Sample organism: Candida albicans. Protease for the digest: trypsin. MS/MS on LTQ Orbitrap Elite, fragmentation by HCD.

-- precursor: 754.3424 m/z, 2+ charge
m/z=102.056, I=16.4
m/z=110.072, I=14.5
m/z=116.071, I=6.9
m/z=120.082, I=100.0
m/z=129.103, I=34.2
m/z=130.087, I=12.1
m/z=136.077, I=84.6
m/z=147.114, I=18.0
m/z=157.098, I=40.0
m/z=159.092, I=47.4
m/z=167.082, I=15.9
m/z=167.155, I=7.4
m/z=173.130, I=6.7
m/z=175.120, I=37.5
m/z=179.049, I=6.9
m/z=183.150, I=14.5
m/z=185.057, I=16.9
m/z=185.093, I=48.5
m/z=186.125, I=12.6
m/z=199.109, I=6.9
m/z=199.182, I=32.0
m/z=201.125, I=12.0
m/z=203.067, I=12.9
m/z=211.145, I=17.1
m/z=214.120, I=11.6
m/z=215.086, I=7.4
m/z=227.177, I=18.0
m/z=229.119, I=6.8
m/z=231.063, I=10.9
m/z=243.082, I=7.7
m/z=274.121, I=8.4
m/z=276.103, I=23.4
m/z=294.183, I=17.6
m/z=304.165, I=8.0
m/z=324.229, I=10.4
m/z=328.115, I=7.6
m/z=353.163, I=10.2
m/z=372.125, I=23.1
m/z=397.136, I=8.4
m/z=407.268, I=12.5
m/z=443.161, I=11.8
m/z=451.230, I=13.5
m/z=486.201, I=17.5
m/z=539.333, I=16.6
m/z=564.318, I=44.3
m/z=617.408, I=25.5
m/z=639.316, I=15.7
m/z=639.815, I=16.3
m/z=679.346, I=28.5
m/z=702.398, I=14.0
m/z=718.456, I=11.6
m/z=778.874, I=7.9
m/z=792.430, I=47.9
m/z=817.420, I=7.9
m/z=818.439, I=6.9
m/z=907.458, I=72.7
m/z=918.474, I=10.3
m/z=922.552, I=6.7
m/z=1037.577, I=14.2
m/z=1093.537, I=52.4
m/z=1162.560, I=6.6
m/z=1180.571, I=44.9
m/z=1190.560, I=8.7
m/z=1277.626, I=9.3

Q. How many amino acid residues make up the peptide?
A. The peptide has 12 residues.

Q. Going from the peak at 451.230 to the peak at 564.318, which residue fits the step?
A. Spacing 113.088 -> leucine or isoleucine (L/I), residue mass 113.084.

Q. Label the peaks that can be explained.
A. 175.120: y1; 304.165: y2; 451.230: y3; 564.318: y4; 679.346: y5; 792.430: y6; 907.458: y7; 1093.537: y8; 1180.571: y9; 1277.626: y10; 639.316: y10++; 231.063: b2; 328.115: b3; 1162.560: y9-H2O; 397.136: b4-H2O; 203.067: a2; 157.098: int PS-CO; 167.082: int PS-H2O; 185.093: int PS; 201.125: int DL-CO; 229.119: int DL; 274.121: int SW; 486.201: int DPSW; 102.056: imm(E); 120.082: imm(F); 159.092: imm(W); 639.815: y10++ isotope

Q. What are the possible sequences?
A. DDPSWDLDLFER (confidence 99%)

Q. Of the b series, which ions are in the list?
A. b2 and b3.

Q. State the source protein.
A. pH-responsive protein 2 (PHR2, O13318), residues 126 to 137.

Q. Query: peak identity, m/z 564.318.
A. Assignment for m/z 564.318: y4, i.e. the last 4 residues (LFER), charge 1+.